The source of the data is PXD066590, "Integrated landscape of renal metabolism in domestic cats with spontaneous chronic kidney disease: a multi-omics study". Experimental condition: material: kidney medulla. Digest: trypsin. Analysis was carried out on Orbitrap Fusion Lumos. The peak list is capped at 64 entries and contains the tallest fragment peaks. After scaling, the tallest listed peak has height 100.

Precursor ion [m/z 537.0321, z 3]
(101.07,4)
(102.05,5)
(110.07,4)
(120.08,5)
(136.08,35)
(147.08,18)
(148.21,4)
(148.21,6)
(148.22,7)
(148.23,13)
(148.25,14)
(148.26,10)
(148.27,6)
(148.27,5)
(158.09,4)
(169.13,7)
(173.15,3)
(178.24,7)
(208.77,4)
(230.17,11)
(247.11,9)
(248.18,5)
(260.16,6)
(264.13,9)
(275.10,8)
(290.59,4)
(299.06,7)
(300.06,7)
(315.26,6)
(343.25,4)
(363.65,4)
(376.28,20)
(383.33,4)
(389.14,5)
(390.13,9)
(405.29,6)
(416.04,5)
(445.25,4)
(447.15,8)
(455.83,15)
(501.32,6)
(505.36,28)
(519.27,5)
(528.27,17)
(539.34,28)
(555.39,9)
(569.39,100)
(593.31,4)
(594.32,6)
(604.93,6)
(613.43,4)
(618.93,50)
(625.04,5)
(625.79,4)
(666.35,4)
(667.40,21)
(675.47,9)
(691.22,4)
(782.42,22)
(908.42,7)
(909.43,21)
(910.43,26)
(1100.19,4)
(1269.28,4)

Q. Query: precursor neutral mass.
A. 1608.074 Da, where the mass equals 3 times (m/z − 1.00728).

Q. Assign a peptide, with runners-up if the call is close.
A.
1. [TMT6plex]-LK[TMT6plex]PLVQVLLQ [99%]

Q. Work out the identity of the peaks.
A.
* 101.07 = immonium Q
* 147.08 = y1+
* 230.17 = tag ion
* 260.16 = y2+
* 315.26 = a1+
* 343.25 = b1+
* 455.83 = b4++
* 505.36 = b5++
* 569.39 = b6++
* 618.93 = b7++
* 675.47 = b8++

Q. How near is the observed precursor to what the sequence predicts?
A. Taking 537.0321 as the calculated m/z, the error equals 0.0 ppm.

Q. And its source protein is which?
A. glutathione transferase (A0ABI7ZEY2), residues 268 to 277 (shared; other genes: 2).